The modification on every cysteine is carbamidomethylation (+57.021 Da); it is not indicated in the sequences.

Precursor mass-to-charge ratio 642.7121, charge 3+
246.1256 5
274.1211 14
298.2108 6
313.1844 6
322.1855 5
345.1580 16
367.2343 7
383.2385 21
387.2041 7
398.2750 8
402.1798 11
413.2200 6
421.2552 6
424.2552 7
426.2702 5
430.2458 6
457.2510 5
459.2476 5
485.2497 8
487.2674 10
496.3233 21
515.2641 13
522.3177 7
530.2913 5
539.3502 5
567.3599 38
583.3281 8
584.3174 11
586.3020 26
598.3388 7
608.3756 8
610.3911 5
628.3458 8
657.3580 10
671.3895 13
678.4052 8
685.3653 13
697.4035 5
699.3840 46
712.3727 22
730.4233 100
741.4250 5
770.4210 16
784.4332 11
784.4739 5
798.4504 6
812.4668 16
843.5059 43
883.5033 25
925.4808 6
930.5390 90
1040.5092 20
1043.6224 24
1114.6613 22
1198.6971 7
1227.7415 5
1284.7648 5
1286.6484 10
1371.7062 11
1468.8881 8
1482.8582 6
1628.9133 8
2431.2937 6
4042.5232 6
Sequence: LALCLAGLALSLYALHVK
Confidence: 0.99
Modifications: only the fixed ones; Elemental formula: C90H152N22O22S; Mass error: -1.4 ppm; Intensity explained: 66%; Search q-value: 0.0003; Organism: Mus musculus
Ion assignments:
246.1256 5 int(LC-CO)
274.1211 14 int(LC)
298.2108 6 b3
313.1844 6 int(AGLA)
322.1855 5 int(ALH)
345.1580 16 int(ALC)
367.2343 7 none
383.2385 21 y3
387.2041 7 int(LCL)
398.2750 8 none
402.1798 11 int(CLAG)
413.2200 6 none
421.2552 6 int(ALHV)
424.2552 7 none
426.2702 5 none
430.2458 6 none
457.2510 5 none
459.2476 5 none
485.2497 8 int(YALH)
487.2674 10 none
496.3233 21 y4
515.2641 13 none
522.3177 7 y9^2
530.2913 5 none
539.3502 5 none
567.3599 38 y5
583.3281 8 none
584.3174 11 none
586.3020 26 none
598.3388 7 none
608.3756 8 none
610.3911 5 none
628.3458 8 none
657.3580 10 none
671.3895 13 a7
678.4052 8 y13^2
685.3653 13 none
697.4035 5 none
699.3840 46 b7
712.3727 22 none
730.4233 100 y6
741.4250 5 none
770.4210 16 none
784.4332 11 none
784.4739 5 a8
798.4504 6 none
812.4668 16 b8
843.5059 43 y7
883.5033 25 b9
925.4808 6 none
930.5390 90 y8
1040.5092 20 none
1043.6224 24 y9
1114.6613 22 y10
1198.6971 7 none
1227.7415 5 y11
1284.7648 5 y12
1286.6484 10 none
1371.7062 11 none
1468.8881 8 y14
1482.8582 6 none
1628.9133 8 y15
2431.2937 6 none
4042.5232 6 none

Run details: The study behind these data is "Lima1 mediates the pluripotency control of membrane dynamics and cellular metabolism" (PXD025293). Species of origin: Mus musculus. The sample: treatment: proximity-dependent biotinylation of Lima1 interactors; extract: anti-biotin antibody enrichment of biotinylated peptides. Proteins were cut into peptides with trypsin. Mass spectrometer used: timsTOF Pro. Fragments with a clear isotope pattern were recalculated as singly charged ions.